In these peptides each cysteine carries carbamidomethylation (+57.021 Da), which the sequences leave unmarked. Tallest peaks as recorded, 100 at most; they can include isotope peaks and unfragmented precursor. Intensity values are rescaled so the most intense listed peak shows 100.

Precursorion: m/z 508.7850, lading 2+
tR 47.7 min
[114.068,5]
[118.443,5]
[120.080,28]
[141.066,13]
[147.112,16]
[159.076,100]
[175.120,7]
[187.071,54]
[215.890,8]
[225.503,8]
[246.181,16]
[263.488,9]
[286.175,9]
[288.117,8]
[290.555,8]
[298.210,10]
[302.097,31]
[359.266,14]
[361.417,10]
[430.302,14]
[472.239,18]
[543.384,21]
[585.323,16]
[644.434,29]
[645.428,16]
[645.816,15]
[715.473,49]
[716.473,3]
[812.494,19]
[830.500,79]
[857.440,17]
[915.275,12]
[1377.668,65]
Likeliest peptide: DADATLALVK (prob. 0.99)
Mods: none | Mass error: +0.5 ppm | Bond coverage: 8 of 9 | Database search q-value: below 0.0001 | Organism: Staphylococcus aureus
Fragment assignments: 147.112 [y1] | 159.076 [a2] | 187.071 [b2] | 246.181 [y2] | 286.175 [int ATL] | 288.117 [int DAT] | 298.210 [int LAL] | 302.097 [b3] | 359.266 [y3] | 430.302 [y4] | 543.384 [y5] | 644.434 [y6] | 715.473 [y7] | 716.473 [y7 iso1] | 812.494 [y8-18] | 830.500 [y8]

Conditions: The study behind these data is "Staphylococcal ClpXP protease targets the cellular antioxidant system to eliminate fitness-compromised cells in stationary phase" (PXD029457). Sample species: Staphylococcus aureus. Peptides were generated by digestion with trypsin. Instrument: Orbitrap Fusion Lumos.